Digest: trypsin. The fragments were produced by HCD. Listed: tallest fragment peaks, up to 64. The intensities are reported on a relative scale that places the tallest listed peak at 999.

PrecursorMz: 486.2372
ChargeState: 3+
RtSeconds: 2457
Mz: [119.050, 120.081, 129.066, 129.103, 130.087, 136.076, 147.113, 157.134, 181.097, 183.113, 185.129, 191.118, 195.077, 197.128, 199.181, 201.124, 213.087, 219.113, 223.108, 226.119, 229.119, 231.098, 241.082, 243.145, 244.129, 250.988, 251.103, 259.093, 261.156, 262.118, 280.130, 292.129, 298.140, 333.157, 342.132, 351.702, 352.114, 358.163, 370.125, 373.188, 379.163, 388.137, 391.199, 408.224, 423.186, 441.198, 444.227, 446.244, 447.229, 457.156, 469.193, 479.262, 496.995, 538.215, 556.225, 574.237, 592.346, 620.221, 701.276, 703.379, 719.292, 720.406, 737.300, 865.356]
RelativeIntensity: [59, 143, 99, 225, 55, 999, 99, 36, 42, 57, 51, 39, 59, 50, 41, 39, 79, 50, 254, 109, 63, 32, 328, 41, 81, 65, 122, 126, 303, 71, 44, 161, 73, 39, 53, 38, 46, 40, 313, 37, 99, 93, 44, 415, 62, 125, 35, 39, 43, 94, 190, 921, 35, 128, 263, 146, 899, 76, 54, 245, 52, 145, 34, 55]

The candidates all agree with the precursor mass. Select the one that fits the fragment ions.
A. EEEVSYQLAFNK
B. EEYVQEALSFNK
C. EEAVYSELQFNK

The peptide is EEEVSYQLAFNK (A).

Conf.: very strong
Annotation: imm. F (120.081); y1-18 (129.103); y1-17 (130.087); imm. Y (136.076); y1 (147.113); internal-LA-28 (157.134); internal-LA (185.129); internal-AF-28 (191.118); internal-EV-28 (201.124); internal-AF (219.113); internal-SY-28 (223.108); internal-EV (229.119); a2 (231.098); b2-18 (241.082); y2-18 (243.145); y2-17 (244.129); internal-SY (251.103); b2 (259.093); y2 (261.156); internal-FN (262.118); internal-YQ (292.129); internal-AFN (333.157); internal-EEV (358.163); b3-18 (370.125); internal-SYQ (379.163); b3 (388.137); y3-17 (391.199); y3 (408.224); internal-LAFN (446.244); b4-18 (469.193); y4 (479.262); b5-18 (556.225); b5 (574.237); y5 (592.346); y6-17 (703.379); b6-18 (719.292); y6 (720.406); b6 (737.300); b7 (865.356)